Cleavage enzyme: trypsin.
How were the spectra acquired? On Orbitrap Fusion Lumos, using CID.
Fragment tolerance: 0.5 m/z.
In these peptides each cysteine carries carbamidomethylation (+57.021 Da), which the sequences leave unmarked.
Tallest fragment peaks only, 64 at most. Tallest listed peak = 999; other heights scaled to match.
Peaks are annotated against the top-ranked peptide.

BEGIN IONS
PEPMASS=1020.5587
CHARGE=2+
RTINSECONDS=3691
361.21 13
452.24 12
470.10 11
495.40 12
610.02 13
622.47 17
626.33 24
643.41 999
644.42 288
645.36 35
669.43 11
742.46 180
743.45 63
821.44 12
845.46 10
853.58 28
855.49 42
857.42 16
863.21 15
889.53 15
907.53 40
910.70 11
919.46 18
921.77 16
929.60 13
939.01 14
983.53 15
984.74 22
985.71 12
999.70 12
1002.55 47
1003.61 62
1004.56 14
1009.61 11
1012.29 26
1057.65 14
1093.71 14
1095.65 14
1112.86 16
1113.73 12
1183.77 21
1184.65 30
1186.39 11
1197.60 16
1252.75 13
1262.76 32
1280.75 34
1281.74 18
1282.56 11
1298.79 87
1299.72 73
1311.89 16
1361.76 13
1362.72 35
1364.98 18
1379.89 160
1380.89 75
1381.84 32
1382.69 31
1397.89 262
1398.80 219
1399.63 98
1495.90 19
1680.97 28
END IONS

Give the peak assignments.
ion	m/z
y6	643.41
y7 +V	742.46
y8 +I	855.49
y11 +AEQ	1183.77
b13	1298.79
b14 +V	1397.89
y6-17	626.33
b13-18	1280.75
b14-18	1379.89
y6 13C	644.42
y7 13C	743.45
b13 13C	1299.72
b14 13C	1398.80

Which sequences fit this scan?
STSIGVLAQAEQIVPGQSVR, probability 99%

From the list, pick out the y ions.
y6, y7, y8 and y11.

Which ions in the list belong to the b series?
b13 and b14.

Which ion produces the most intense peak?
The peak at m/z 643.41 is assigned to y6, which represents the last 6 residues (PGQSVR), charge 1+.